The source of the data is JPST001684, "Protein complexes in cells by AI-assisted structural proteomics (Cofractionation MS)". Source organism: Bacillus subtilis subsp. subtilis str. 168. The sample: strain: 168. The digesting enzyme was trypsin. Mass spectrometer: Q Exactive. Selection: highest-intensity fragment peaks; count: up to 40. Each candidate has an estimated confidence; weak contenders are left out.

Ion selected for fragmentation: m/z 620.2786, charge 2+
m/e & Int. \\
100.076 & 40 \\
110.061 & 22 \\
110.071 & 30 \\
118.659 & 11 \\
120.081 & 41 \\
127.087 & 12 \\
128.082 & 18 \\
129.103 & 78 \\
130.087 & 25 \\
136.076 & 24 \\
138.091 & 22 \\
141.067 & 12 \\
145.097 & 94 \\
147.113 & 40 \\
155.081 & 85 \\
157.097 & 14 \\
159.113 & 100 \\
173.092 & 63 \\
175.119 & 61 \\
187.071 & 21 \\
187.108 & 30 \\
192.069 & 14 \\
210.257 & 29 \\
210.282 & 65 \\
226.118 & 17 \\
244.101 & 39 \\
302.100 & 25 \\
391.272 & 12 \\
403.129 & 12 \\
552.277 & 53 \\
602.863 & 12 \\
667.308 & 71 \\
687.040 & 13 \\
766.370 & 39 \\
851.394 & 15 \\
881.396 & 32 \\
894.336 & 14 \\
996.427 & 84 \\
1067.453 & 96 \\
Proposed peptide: ATADDIDEAYR [0.99]
Calculated mass: 1238.5415 Da; Share of listed intensity explained: 43%; Bond coverage: 5 of 10; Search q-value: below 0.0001; Source protein: Benzaldehyde dehydrogenase (yfmT, A0AAQ3IGS7); Residues: 42-52; Organism: Bacillus subtilis; Neutral mass: 1238.543 Da; Order taken from the database: A1-T2, I6-Y10
Peak labels:
y9: 1067.45
a2: 145.10
b2-18: 155.08
y8: 996.43
b2: 173.09
y1: 175.12
y6: 766.37
y7: 881.40
ADD internal: 302.10
Y immonium: 136.08
AD internal: 187.07
b3-18: 226.12